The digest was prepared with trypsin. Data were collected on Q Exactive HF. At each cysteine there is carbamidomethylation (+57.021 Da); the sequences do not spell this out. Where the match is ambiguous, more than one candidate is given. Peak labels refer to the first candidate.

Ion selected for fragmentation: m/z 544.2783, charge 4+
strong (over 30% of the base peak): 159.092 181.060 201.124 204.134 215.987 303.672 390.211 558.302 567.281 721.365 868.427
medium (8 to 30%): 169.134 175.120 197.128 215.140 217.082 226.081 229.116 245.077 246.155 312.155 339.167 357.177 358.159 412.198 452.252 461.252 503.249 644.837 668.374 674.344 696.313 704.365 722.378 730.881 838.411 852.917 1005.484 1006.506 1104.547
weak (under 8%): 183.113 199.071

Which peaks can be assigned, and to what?
204.134  y2 +GK
390.211  y3 +W
461.252  y4 +A
558.302  y5 +P
721.365  y6 +Y
868.427  y7 +F
1005.484  y8 +H
503.249  y8^2+
1104.547  y9 +V
674.344  y11^2+ +DK
730.881  y12^2+ +I
852.917  y14^2+ +DE
357.177  b3 +QDI
722.378  y12-17^2+
226.081  b2-18
339.167  b3-18
452.252  b4-18
567.281  b5-18
696.313  b6-18
644.837  b11-18^2+
201.124  int(DI-28)
217.082  int(DE-28)
229.116  int(DI)
245.077  int(DE)
358.159  int(LDE)
412.198  int(PAWG)
159.092  immonium W

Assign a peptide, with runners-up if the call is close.
QDILDEIDKVHFYPAWGK
Confidence: firm

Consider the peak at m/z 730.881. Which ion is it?
The signal at m/z 730.881 is annotated y12^2+: the last 12 residues (IDKVHFYPAWGK), charge 2+.

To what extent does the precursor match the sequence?
The calculated m/z comes out at 544.2784, for an error of -0.1 ppm.

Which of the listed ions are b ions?
b3.